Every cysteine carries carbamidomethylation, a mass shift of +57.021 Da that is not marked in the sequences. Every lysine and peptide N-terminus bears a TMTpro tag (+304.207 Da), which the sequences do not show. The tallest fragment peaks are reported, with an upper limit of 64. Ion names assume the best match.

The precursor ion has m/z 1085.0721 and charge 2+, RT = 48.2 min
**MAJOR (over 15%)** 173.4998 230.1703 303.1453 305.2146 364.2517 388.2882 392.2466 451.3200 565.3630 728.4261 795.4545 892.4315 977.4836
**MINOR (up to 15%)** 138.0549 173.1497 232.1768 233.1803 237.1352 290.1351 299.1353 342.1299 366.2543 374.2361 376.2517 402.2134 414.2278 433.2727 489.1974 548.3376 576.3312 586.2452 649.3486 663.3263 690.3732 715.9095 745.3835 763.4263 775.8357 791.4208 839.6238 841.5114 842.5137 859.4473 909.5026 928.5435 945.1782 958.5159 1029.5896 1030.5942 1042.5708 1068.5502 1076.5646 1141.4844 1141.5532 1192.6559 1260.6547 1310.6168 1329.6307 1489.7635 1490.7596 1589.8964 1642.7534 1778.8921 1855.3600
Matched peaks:
451.3200  y1 +K
565.3630  y2 +N
728.4261  y3 +Y
841.5114  y4 +L
928.5435  y5 +S
1029.5896  y6 +T
1192.6559  y7 +Y
392.2466  b1 +S
576.3312  b3 +PS
690.3732  b4 +N
791.4208  b5 +T
977.4836  b7 +GE
1310.6168  b10-H2O
364.2517  a1
548.3376  a3
763.4263  a5
1076.5646  precursor-NH3++
299.1353  internal PSN
586.2452  internal PSNTGE
305.2146  whole tag
842.5137  y4 M+1
1030.5942  y6 M+1
Best hit: SPSNTGEYTSLYNK
Estimated probability: 99%
Competing matches: none found
Elemental formula: C83[13C]14H151N19[15N]4O32 | Calculated monoisotopic mass: 2168.1247 Da | Bonds covered: 11 of 13 | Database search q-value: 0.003

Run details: Source species: Rattus norvegicus. The proteins were cleaved with trypsin. Which instrument and fragmentation? Orbitrap Fusion and HCD.